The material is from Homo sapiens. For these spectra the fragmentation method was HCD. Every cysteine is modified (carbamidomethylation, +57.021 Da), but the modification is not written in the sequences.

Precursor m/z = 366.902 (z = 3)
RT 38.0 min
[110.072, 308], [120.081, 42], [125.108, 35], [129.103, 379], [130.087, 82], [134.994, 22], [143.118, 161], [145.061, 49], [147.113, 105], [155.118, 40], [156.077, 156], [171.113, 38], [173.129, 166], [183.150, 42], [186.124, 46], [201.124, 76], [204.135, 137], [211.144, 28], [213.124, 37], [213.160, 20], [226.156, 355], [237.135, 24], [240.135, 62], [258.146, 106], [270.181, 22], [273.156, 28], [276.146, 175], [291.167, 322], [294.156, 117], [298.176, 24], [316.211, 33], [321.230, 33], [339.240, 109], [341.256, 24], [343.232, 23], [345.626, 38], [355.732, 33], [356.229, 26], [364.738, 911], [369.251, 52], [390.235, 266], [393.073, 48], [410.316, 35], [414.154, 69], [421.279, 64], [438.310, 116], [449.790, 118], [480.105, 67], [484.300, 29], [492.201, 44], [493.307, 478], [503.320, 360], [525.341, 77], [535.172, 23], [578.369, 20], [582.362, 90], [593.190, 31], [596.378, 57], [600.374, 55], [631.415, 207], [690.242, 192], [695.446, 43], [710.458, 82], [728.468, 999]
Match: LRTPKIVSGK
Conf.: 0.90
PTMs: none; Formula: C49H91N15O13; Calculated monoisotopic mass: 1097.6921 Da; Explained intensity: 66%; Bond coverage: 8 of 9; Protein's organism: Homo sapiens; Precursor neutral mass: 1097.684 Da
Annotation:
* 129.103 = y1-18
* 130.087 = y1-17
* 145.061 = internal-SG
* 147.113 = y1
* 186.124 = b3(2+)
* 204.135 = y2
* 213.160 = internal-IV
* 226.156 = internal-PK
* 273.156 = y3-18
* 291.167 = y3
* 316.211 = y6(2+)
* 339.240 = internal-PKI
* 341.256 = internal-KIV
* 355.732 = y7-18(2+)
* 364.738 = y7(2+)
* 390.235 = y4
* 438.310 = internal-PKIV
* 493.307 = y9(2+)
* 503.320 = y5
* 525.341 = internal-PKIVS
* 582.362 = internal-PKIVSG
* 631.415 = y6
* 710.458 = y7-18
* 728.468 = y7